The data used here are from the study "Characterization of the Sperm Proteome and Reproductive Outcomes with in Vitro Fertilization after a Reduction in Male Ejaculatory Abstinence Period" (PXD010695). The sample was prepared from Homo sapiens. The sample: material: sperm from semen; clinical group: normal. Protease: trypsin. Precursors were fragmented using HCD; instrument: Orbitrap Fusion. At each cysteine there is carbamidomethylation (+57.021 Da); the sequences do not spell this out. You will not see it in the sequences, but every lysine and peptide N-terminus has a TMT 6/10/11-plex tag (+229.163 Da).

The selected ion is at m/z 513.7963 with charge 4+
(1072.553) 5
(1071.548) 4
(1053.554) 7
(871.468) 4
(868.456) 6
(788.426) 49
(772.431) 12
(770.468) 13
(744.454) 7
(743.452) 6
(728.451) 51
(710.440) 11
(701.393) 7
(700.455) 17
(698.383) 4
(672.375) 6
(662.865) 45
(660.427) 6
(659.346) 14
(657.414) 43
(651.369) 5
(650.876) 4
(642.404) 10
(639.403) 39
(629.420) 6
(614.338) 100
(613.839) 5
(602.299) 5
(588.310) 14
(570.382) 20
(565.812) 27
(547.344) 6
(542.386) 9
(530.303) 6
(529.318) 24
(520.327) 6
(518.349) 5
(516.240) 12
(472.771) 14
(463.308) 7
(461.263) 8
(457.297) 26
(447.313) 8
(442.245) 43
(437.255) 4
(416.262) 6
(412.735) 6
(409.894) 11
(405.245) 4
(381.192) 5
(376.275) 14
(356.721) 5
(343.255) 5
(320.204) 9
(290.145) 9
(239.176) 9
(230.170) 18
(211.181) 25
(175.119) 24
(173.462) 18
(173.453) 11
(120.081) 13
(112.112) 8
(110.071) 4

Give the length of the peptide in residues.
It contains 15 residues.

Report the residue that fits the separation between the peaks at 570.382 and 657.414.
Gap 87.032: serine (S), residue mass 87.032.

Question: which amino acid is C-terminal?
The residue is arginine (R).

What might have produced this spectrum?
  LGGLSAPPWAKPEDR: 99%

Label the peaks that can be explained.
614.34	y8 2+
728.45	b6
662.87	y9 2+
657.41	b5
442.25	y9 3+
639.40	b5-H2O
565.81	y7 2+
457.30	b3
175.12	y1
570.38	b4
230.17	whole tag
700.46	a6
472.77	y6 2+
516.24	y4
409.89	y8 3+
710.44	b6-H2O
542.39	a4
290.15	y2
629.42	a5
343.26	b1
381.19	internal-PPW
437.26	y5 2+
698.38	y10 2+

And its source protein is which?
IQ domain-containing protein N (IQCN, Q9H0B3), residues 788 to 802.

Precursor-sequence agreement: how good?
The calculated m/z is 513.7965, so the error is -0.4 ppm.